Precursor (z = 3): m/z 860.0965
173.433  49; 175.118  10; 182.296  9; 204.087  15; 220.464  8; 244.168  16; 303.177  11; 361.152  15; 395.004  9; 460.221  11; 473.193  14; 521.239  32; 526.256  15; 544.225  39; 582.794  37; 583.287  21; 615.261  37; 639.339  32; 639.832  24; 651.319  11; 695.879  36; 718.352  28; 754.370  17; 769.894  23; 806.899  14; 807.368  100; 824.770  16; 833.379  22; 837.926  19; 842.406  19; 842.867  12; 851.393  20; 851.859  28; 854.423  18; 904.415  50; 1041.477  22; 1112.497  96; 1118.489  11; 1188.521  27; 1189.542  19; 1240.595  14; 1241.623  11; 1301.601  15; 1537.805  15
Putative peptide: TAVGHDREGQLILFHADGQTEQR
Estimated confidence: very likely, 90%
Mods: none; Explained intensity: 45%; Bonds covered: 10 of 22; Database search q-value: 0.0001; Protein match: N-acetylglucosamine-1-phosphodiester alpha-N-acetylglucosaminidase (Nagpa, Q8BJ48); Residues: 242-264; Protein's organism: Mus musculus; Order not shown by the fragments: T1-Q10, G18-E21
Peak assignments: y1 = 175.12 | a3 = 244.17 | y2 = 303.18 | y9²⁺ = 521.24 | b10²⁺ = 526.26 | b11²⁺ = 582.79 | b11²⁺ iso1 = 583.29 | b12²⁺ = 639.34 | b12²⁺ iso1 = 639.83 | y11²⁺ = 651.32 | b13²⁺ = 695.88 | y6 = 718.35 | y7 = 833.38 | b15²⁺ = 837.93 | p-NH3³⁺ = 854.42 | y8 = 904.42 | y9 = 1041.48 | y10 = 1188.52 | y10 iso1 = 1189.54 | y11 = 1301.60 | b14 = 1537.81

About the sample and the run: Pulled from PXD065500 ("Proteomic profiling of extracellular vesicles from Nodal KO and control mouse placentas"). The sample material stems from Mus musculus. The sample: material: placental extracellular vesicles; time: embryonic day 10.5; extract: size exclusion chromatography EVs, gel band. Cleavage enzyme: trypsin. Which instrument? Orbitrap Fusion.